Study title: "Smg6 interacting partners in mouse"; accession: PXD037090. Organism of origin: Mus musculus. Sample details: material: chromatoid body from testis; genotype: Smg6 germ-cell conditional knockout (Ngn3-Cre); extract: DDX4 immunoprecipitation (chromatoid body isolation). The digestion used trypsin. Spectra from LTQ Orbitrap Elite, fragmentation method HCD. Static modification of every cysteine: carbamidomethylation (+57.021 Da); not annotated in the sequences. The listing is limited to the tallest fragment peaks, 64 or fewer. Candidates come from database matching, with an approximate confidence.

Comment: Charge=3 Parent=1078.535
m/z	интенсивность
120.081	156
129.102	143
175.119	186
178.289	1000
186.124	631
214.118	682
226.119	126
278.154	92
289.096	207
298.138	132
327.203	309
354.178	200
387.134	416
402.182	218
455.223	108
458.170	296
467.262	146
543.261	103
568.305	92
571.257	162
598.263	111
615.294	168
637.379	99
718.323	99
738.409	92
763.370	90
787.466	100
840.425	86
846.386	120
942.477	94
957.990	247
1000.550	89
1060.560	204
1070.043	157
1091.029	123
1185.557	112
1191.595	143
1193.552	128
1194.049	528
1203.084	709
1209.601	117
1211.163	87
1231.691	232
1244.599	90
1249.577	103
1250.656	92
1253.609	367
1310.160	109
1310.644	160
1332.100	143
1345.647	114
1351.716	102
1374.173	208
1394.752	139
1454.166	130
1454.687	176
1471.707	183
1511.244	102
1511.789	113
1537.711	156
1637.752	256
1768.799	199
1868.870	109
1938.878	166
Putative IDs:
1. NVLCGAITPQQIAVMTSEEMASDELKEIR	0.99
Modified residues: only the fixed ones
Elemental formula: C135H229N37O48S3
Calculated mass: 3232.5778 Da
Matched intensity: 45%
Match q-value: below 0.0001
Protein: Transcription elongation factor A protein 2 (Tcea2, Q9QVN7)
Position in protein: 207-235
Organism: Mus musculus
Order not fixed by the main ion series: N1-V2, P9-I12, A13-V14, T16-E19, A21-D23, E24-I28
Identified fragments:
* 175.119 = y(1)
* 186.124 = a(2)
* 214.118 = b(2)
* 289.096 = internal CGA
* 327.203 = b(3)
* 354.178 = internal PQQ
* 402.182 = internal LCGA
* 455.223 = internal TPQQ
* 467.262 = internal PQQI
* 598.263 = b(6)-NH3
* 615.294 = b(6)
* 787.466 = y(6)
* 1060.560 = y(9)
* 1191.595 = y(10)
* 1203.084 = y(21)++
* 1244.599 = y(22)-H2O++
* 1253.609 = y(22)++
* 1310.160 = y(23)++
* 1345.647 = y(24)++
* 1374.173 = y(25)++
* 1637.752 = y(14)
* 1768.799 = y(15)
* 1938.878 = y(17)